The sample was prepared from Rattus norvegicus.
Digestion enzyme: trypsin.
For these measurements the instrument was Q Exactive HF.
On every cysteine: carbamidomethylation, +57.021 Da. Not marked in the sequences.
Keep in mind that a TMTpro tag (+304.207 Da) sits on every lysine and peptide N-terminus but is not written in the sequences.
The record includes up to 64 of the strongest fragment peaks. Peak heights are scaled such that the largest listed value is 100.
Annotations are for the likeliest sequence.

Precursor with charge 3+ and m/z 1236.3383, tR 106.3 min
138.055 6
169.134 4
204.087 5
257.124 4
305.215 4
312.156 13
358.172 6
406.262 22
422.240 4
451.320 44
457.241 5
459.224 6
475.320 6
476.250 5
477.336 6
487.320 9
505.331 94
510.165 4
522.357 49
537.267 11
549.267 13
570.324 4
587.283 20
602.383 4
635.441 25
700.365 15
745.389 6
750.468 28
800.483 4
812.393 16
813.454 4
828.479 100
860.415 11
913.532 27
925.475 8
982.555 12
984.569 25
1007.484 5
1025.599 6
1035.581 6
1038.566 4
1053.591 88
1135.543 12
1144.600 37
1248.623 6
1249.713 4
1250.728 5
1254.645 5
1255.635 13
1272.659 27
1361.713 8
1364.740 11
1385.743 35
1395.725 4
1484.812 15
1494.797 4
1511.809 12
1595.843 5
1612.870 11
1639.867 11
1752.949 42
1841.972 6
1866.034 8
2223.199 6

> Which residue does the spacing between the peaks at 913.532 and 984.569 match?
Gap of 71.037 observed, consistent with residue mass 71.037 for alanine (A).

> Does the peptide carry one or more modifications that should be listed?
No, nothing to report.

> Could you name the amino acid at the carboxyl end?
It is lysine (K).

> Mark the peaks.
y1 +K: 451.320
y2 +A: 522.357
y3 +I: 635.441
y4 +D: 750.468
y5 +Y: 913.532
y6 +A: 984.569
y7 +C: 1144.600
y8 +Q: 1272.659
y9 +I: 1385.743
y10 +V: 1484.812
y11 +Q: 1612.870
y13 +TQ: 1841.972
b1 +T: 406.262
b2 +V: 505.331
b3 +P: 602.383
b5 +PE: 828.479
b7 +PG: 982.555
b8 +A: 1053.591
b10 +PV: 1249.713
b11 +D: 1364.740
b12 +F: 1511.809
b13 +Q: 1639.867
b14 +L: 1752.949
b15 +L: 1866.034
b18 +TQQ: 2223.199
y8-H2O: 1254.645
y8-NH3: 1255.635
y11-NH3: 1595.843
b2-H2O: 487.320
b8-H2O: 1035.581
a2: 477.336
a5: 800.483
a8: 1025.599
internal QQ: 257.124
internal PVD: 312.156
internal TQQ: 358.172
internal PGAPV: 422.240
internal TQQV: 457.241
internal PVDF: 459.224
internal CAYD: 510.165
internal PGAPVD: 537.267
internal PPEPGA: 549.267
internal PVDFQ: 587.283
internal PVDFQL: 700.365
intact tag: 305.215

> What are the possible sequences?
TVPPEPGAPVDFQLLTQQVIQCAYDIAK
Posterior probability: 0.99

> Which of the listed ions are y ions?
y1, y2, y3, y4, y5, y6, y7, y8, y9, y10, y11 and y13.

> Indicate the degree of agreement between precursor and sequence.
Since the calculated m/z is 1236.3385, the error works out to -0.2 ppm.

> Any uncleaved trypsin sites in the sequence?
No, none.